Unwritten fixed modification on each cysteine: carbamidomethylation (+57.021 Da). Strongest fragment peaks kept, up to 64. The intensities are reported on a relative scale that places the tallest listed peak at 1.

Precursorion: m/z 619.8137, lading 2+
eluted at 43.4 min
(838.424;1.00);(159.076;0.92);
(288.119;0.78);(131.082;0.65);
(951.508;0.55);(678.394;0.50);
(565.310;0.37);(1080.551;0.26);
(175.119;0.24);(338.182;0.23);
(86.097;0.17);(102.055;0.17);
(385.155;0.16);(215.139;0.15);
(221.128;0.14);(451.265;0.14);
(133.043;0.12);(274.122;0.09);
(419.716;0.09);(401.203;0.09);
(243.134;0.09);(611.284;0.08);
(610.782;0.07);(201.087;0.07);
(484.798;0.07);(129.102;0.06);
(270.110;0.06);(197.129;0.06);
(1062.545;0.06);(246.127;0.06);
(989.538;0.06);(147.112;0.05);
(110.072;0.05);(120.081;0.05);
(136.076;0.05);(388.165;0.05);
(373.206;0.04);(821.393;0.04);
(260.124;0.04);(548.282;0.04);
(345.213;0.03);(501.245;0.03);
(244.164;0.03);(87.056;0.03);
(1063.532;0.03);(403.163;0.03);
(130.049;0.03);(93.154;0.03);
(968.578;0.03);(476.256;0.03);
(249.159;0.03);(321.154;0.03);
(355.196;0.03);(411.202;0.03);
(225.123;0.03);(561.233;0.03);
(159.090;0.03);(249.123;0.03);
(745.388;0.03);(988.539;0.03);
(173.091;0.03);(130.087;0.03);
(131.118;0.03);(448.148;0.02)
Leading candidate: SAELCLNLYR
Reliability: firm
Competing matches: none in contention
Modified residues: only the fixed ones
Elemental formula: C53H87N15O17S
Share of listed intensity explained: 87%
Bond coverage: 8 of 9
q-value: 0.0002
Protein match: Glucose-6-phosphate 1-dehydrogenase (PSYICH_LOCUS4146, A0A9P0CN54)
Position in protein: 15-24
Precursor neutral mass: 1237.613 Da
Order not shown by the fragments: S1-A2
Peaks accounted for: 86.097 imm L/I, 87.056 imm N, 102.055 imm E, 131.082 a2+, 133.043 imm C(cam), 136.076 imm Y, 159.076 b2+, 173.091 internal-AE-CO, 175.119 y1+, 201.087 internal-AE, 215.139 internal-EL-CO, 225.123 internal-EL-H2O, 243.134 internal-EL, 246.127 internal-LC-CO, 260.124 a3+, 270.110 b3-H2O+, 274.122 internal-LC, 288.119 b3+, 321.154 y2-NH3+, 338.182 y2+, 373.206 a4+, 385.155 internal-ELC-H2O, 388.165 internal-CLN, 401.203 b4+, 403.163 internal-ELC, 411.202 y6-NH3++, 419.716 y6++, 451.265 y3+, 476.256 y7++, 548.282 y4-NH3+, 561.233 b5+, 565.310 y4+, 678.394 y5+, 821.393 y6-NH3+, 838.424 y6+, 951.508 y7+, 1062.545 y8-H2O+, 1063.532 y8-NH3+, 1080.551 y8+

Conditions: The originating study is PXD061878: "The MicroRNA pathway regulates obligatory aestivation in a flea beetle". Source species: Psylliodes chrysocephalus. Conditions of this sample: material: whole body, adult females (pool of 4). The enzyme used for digestion was trypsin. Fragmentation: HCD; instrument: Q Exactive.